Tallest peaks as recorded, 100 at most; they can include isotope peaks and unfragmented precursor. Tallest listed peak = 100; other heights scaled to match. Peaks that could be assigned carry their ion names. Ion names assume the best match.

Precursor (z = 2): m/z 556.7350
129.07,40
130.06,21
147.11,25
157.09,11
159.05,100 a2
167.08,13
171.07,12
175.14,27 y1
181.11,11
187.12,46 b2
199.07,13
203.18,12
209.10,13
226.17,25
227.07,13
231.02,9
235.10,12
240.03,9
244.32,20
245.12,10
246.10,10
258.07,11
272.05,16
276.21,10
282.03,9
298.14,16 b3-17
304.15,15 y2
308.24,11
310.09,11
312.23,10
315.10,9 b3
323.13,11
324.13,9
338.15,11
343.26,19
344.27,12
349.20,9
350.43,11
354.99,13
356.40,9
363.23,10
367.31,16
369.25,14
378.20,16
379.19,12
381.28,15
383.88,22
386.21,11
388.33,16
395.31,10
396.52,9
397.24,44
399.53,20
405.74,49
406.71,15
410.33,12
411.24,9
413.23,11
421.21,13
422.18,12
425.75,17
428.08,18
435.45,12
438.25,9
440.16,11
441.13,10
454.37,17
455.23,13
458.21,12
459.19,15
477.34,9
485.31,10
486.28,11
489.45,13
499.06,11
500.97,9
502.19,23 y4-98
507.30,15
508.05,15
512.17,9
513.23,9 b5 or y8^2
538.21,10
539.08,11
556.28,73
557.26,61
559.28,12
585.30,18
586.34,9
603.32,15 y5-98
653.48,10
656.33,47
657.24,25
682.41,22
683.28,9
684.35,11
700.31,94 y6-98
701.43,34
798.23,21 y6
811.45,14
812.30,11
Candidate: SVQPTS[Phospho]EER [70%] / SVQPT[Phospho]SEER [30%]
Source protein: Septin-9 (Septin9, Q80UG5); Protein's organism: Mus musculus; Measured neutral mass: 1111.455 Da

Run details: Sample from Mus musculus. The peptides were measured on Orbitrap Fusion Lumos. The fragment scans are low resolution (about ±0.5 m/z).